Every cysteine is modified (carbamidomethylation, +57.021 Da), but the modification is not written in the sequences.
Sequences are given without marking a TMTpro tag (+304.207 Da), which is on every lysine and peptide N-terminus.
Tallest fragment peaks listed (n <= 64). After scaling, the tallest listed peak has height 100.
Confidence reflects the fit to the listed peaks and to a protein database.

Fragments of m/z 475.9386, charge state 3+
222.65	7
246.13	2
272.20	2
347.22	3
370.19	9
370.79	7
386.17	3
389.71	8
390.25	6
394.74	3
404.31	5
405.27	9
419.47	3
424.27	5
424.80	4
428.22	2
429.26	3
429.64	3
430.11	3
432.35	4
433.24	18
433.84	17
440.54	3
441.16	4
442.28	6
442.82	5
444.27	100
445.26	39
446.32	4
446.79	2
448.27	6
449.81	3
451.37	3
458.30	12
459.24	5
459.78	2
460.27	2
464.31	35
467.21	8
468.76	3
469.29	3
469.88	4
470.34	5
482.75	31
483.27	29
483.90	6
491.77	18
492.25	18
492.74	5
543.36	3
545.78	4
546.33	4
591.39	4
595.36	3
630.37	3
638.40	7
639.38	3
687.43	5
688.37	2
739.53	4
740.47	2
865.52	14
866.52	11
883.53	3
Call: VSFTGSVPTAR - 99%
Calculated mass: 1424.7948 Da
Matched intensity: 49%
Backbone bonds with an ion: 8 of 10
Protein match: 5-carboxymethyl-2-hydroxymuconate semialdehyde dehydrogenase (KY5_2590c, A0A291Q7U1)
Residues: 243-253
Measured neutral mass: 1424.794 Da
Annotated peaks:
222.65	7 = unknown
246.13	2 = y2
272.20	2 = unknown
347.22	3 = y3
370.19	9 = b4^2+
370.79	7 = unknown
386.17	3 = unknown
389.71	8 = unknown
390.25	6 = unknown
394.74	3 = unknown
404.31	5 = b1
405.27	9 = unknown
419.47	3 = unknown
424.27	5 = unknown
424.80	4 = unknown
428.22	2 = unknown
429.26	3 = unknown
429.64	3 = unknown
430.11	3 = unknown
432.35	4 = unknown
433.24	18 = b6-H2O^2+
433.84	17 = unknown
440.54	3 = unknown
441.16	4 = unknown
442.28	6 = unknown
442.82	5 = unknown
444.27	100 = y4
445.26	39 = y4 13C
446.32	4 = unknown
446.79	2 = unknown
448.27	6 = unknown
449.81	3 = unknown
451.37	3 = unknown
458.30	12 = unknown
459.24	5 = unknown
459.78	2 = unknown
460.27	2 = unknown
464.31	35 = unknown
467.21	8 = unknown
468.76	3 = unknown
469.29	3 = unknown
469.88	4 = unknown
470.34	5 = unknown
482.75	31 = b7-H2O^2+
483.27	29 = unknown
483.90	6 = unknown
491.77	18 = b7^2+
492.25	18 = unknown
492.74	5 = unknown
543.36	3 = y5
545.78	4 = unknown
546.33	4 = unknown
591.39	4 = unknown
595.36	3 = unknown
630.37	3 = y6
638.40	7 = b3
639.38	3 = b3 13C
687.43	5 = y7
688.37	2 = y7 13C
739.53	4 = b4
740.47	2 = b4 13C
865.52	14 = b6-H2O
866.52	11 = unknown
883.53	3 = b6

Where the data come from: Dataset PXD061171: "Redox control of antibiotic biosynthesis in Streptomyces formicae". Source organism: Streptomyces formicae. Experimental condition: material: whole-cell biomass; medium: SFM agar; time: 5 days growth. The proteins were cleaved with trypsin. Tandem mass spectra were obtained on Orbitrap Eclipse by means of CID fragmentation. Expect fragment mass errors of up to 0.5 m/z.